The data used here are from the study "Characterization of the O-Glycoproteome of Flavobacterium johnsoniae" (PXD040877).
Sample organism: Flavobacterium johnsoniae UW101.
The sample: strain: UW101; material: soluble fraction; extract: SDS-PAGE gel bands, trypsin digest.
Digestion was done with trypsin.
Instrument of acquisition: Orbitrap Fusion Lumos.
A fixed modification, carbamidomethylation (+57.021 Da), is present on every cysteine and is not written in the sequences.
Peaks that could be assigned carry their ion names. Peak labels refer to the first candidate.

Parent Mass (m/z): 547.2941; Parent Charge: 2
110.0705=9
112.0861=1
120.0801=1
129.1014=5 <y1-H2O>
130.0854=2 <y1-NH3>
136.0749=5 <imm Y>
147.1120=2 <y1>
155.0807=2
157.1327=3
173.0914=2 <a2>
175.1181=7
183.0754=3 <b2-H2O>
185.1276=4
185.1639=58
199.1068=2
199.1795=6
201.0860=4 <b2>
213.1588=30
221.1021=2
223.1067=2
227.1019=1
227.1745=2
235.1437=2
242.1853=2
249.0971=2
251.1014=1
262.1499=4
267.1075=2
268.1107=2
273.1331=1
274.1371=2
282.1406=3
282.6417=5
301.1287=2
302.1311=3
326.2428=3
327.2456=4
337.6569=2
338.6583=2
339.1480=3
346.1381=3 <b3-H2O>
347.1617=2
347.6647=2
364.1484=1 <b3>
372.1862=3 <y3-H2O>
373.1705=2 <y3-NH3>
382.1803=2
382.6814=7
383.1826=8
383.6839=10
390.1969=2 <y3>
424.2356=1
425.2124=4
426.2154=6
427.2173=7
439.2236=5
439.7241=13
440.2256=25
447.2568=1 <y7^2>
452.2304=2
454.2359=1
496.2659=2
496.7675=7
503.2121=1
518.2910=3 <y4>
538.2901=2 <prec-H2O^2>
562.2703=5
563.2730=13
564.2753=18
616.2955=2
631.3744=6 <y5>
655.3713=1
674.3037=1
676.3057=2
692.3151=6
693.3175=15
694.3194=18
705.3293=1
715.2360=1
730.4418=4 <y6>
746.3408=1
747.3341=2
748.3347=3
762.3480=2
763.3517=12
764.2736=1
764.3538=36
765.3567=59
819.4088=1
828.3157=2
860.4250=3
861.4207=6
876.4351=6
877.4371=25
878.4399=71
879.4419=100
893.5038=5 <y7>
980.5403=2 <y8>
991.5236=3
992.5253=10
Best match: (+42.01)-ASYVLKQDK (confidence 35%); else another sequence or form (confidence 65%)
Neutral mass: 1092.574 Da